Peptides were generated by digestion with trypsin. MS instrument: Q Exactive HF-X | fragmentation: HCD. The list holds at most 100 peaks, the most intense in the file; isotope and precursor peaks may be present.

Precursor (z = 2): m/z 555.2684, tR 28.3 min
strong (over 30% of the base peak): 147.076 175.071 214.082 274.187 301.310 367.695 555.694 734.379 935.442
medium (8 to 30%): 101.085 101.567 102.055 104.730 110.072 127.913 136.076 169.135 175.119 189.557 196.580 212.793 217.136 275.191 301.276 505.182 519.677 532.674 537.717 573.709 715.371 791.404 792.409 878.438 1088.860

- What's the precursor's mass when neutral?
  1108.522 Da. Working: subtract the proton mass 1.00728 from the m/z, then multiply by 2.

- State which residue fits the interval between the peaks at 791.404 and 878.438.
  The observed gap, 87.034, agrees with the residue mass of serine (S), 87.032.

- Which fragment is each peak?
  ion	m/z
a2	147.076
b2	175.071
y1	175.119
b3-H2O	214.082
y2	274.187
y2+i	275.191
y6^2	367.695
y6	734.379
y7	791.404
y7+i	792.409
y8	878.438

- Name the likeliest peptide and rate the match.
  SSGSGPFTDVR
Estimated confidence: 99%

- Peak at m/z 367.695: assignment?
  It is y6^2 at m/z 367.695: the last 6 residues (PFTDVR), charge 2+.